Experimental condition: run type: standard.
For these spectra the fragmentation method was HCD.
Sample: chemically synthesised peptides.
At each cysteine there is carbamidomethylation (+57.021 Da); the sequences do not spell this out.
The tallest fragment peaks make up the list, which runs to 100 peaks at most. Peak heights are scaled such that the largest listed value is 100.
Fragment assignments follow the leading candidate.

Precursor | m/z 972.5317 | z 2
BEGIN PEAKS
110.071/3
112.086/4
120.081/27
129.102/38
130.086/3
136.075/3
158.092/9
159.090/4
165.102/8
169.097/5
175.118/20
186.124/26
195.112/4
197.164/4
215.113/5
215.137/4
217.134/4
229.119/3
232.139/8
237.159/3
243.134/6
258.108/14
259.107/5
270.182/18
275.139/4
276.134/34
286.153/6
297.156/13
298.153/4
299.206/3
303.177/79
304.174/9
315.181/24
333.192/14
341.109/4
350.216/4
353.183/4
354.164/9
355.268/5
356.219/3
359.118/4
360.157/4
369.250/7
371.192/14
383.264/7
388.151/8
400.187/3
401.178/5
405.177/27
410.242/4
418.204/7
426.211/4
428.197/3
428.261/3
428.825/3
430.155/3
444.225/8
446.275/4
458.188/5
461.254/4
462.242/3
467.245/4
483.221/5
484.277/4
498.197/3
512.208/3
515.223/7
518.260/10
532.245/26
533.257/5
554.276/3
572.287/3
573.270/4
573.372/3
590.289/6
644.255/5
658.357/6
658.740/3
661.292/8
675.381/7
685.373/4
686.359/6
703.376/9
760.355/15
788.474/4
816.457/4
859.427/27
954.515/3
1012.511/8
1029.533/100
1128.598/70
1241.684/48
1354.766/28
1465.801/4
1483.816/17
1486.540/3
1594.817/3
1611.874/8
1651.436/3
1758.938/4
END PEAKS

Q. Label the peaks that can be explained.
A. 175.118 y1+ +R, 232.139 y2+ +G, 303.177 y3+ +A, 418.204 y4+ +D, 532.245 y5+ +N, 661.292 y6+ +E, 760.355 y7+ +V, 859.427 y8+ +V, 1029.533 y10+ +GI, 1128.598 y11+ +V, 1241.684 y12+ +L, 1354.766 y13+ +L, 1483.816 y14+ +E, 1611.874 y15+ +Q, 1758.938 y16+ +F, 186.124 b2+ +GK, 333.192 b3+ +F, 461.254 b4+ +Q, 590.289 b5+ +E, 703.376 b6+ +L, 816.457 b7+ +L, 158.092 y1-NH3+, 215.113 y2-NH3+, 286.153 y3-NH3+, 401.178 y4-NH3+, 515.223 y5-NH3+, 644.255 y6-NH3+, 1012.511 y10-NH3+, 1465.801 y14-H2O+, 169.097 b2-NH3+, 315.181 b3-H2O+, 444.225 b4-NH3+, 572.287 b5-H2O+, 573.270 b5-NH3+, 685.373 b6-H2O+, 686.359 b6-NH3+, 675.381 a6+, 215.137 int. EL-CO, 229.119 int. VE, 243.134 int. EL, 258.108 int. QE, 270.182 int. LVG, 276.134 int. FQ, 341.109 int. END-H2O, 353.183 int. QEL-H2O, 356.219 int. ELL, 359.118 int. END, 369.250 int. VGIV, 371.192 int. QEL, 383.264 int. LLVG, 405.177 int. FQE, 430.155 int. ENDA, 458.188 int. VEND, 484.277 int. QELL, 518.260 int. FQEL, 112.086 imm. R-NH3, 120.081 imm. F

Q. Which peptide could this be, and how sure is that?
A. GKFQELLVGIVVENDAGR, probability 99%

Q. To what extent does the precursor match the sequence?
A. Since the calculated m/z is 972.5311, the error works out to +0.6 ppm.